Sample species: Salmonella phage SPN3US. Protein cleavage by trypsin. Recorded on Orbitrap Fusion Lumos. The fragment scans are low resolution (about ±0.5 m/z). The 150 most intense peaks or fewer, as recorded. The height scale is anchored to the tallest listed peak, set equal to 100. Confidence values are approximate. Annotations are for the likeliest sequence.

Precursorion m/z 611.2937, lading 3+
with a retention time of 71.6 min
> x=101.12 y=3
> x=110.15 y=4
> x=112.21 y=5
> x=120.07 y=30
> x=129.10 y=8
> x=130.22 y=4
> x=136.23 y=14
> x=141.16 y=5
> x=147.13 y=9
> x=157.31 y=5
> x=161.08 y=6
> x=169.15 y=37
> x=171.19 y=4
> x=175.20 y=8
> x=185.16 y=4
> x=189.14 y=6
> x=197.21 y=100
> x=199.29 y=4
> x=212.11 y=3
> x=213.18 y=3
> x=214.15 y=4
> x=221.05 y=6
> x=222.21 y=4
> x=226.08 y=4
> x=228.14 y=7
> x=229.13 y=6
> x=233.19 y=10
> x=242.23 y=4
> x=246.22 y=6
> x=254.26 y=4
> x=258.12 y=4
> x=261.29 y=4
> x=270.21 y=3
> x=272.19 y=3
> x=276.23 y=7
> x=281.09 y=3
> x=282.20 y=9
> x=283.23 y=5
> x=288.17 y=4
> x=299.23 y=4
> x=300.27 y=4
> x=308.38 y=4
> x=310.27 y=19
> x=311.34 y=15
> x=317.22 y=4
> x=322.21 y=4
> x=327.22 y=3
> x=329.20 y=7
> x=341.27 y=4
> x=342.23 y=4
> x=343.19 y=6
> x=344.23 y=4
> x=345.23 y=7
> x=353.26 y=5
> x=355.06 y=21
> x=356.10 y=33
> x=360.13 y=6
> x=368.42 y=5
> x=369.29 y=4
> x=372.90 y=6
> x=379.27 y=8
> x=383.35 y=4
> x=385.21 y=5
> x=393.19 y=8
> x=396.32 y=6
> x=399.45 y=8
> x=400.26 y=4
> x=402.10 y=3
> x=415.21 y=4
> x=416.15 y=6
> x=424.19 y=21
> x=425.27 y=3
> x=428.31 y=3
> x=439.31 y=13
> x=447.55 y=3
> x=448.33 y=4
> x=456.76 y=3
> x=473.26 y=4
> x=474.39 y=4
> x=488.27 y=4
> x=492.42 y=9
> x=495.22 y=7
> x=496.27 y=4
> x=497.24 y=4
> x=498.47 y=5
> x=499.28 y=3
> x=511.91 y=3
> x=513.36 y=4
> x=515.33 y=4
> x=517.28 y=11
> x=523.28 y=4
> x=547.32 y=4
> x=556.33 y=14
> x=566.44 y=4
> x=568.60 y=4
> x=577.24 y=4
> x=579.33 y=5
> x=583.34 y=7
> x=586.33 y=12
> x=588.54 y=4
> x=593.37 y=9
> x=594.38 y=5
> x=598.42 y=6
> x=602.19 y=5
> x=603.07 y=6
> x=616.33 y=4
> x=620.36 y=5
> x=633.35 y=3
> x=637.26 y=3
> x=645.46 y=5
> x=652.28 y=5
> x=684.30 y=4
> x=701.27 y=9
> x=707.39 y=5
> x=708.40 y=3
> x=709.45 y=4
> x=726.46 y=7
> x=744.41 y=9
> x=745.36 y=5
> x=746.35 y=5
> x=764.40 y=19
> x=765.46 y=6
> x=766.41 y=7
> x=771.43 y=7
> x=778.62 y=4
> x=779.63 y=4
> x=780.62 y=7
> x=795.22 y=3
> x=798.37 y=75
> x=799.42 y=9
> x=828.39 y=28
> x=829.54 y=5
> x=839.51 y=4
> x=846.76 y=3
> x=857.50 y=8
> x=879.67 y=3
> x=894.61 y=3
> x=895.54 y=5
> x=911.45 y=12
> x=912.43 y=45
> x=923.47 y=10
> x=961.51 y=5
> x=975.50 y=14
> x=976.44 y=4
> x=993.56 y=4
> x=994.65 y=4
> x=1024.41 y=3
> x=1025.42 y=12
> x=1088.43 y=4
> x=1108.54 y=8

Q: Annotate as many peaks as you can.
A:
175.20 → y1 +R
322.21 → y2 +M(+15.99)
393.19 → y3 +A
197.21 → y3++
556.33 → y4 +Y
684.30 → y5 +Q
771.43 → y6 +S
828.39 → y7 +G
975.50 → y8 +F
189.14 → b2 +TS
246.22 → b3 +G
345.23 → b4 +V
517.28 → b6 +GD
616.33 → b7 +V
744.41 → b8 or y13++
120.07 → immonium F
136.23 → immonium Y
976.44 → y8 isotope

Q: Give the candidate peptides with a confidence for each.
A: TSGVGDVQLFGSQYAM(+15.99)R
Confidence: 99%
Could also be: -